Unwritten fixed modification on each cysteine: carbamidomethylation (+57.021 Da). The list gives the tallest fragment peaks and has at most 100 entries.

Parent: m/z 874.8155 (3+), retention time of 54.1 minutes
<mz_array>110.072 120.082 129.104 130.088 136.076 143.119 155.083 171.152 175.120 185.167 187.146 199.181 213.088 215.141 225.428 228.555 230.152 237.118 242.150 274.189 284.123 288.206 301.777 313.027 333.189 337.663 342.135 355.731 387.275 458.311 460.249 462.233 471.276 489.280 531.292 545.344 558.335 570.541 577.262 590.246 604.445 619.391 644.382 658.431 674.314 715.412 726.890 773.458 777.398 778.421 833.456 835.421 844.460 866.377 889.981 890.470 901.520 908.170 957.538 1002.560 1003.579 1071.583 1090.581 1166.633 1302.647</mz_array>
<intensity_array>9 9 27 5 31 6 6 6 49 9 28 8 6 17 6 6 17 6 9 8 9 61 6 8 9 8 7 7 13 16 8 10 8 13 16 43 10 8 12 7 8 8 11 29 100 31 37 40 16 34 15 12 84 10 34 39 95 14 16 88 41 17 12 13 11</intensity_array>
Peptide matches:
#1 TITKNGTKPPLDADVNLEAIAGDLR	99%
Elemental formula: C113H192N32O39
Intensity explained: 33%
Taxon: Homo sapiens
Stretches of unproven order: T1-I2, T3-N5, G6-P9, P10-D14, G22-D23
Assigned peaks: 175.120 (y1) | 187.146 (a2) | 215.141 (b2) | 242.150 (internal IAG) | 288.206 (y2) | 460.249 (y4) | 471.276 (b9^2) | 531.292 (y5) | 558.335 (b5) | 644.382 (y6) | 715.412 (y7) | 726.890 (b14^2) | 833.456 (b16^2) | 844.460 (y8) | 889.981 (b17^2) | 957.538 (y9) | 1071.583 (y10)

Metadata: The sample was taken from Homo sapiens. Digested with trypsin. Fragmentation method: HCD.